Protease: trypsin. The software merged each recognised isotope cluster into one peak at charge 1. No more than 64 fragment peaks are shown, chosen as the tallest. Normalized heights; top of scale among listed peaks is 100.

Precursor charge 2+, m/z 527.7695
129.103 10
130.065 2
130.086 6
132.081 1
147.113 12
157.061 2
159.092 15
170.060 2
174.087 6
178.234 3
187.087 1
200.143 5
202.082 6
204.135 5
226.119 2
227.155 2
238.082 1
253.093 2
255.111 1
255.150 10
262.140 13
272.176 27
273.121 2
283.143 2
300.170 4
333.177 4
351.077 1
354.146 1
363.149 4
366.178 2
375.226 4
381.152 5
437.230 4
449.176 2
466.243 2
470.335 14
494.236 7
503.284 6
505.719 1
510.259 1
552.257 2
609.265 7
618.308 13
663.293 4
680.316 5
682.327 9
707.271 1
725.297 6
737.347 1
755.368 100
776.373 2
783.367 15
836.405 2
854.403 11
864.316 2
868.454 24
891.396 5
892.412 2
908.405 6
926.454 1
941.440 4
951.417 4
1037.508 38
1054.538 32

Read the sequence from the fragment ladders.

Precursor neutral mass is 1053.524 Da (m/z 527.7695, charge state 2+).

y series | from C-terminus | start H2O + H+ (19.018):
y1 147.113: +128.095 = K
y2 262.140: +115.027 = D
y3 375.226: +113.086 = L/I
y4 503.284: +128.058 = Q
y5 618.308: +115.024 = D
y6 755.368: +137.060 = H
y7 868.454: +113.086 = L/I
Delta mass, final y ion to intact peptide (MH+): 186.08 = W

b-ion ladder, read starting at the N-terminus, from a single proton (1.007):
b2 300.170: +299.163 = maybe L/I + W; order not shown
b3 437.230: +137.060 = H
b4 552.257: +115.027 = D
b5 680.316: +128.059 = Q
Remaining mass between the last b ion and MH+ - H2O: 356.21 = an unresolved gap

The matching sequence is WLHDQIDK, which has a calculated mass of 1053.524 Da. Caveat: nothing in these steps tells L from I.

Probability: 99%
Assigned peaks:
mz,ion
129.103,y1-H2O
130.086,y1-NH3
147.113,y1
159.092,imm. W
253.093,HD internal
262.140,y2
272.176,a2
300.170,b2
366.178,LHD internal
375.226,y3
381.152,HDQ internal
437.230,b3
494.236,LHDQ internal
503.284,y4
552.257,b4
618.308,y5
663.293,b5-NH3
680.316,b5
755.368,y6
776.373,b6-NH3
868.454,y7
891.396,b7-NH3
1054.538,precursor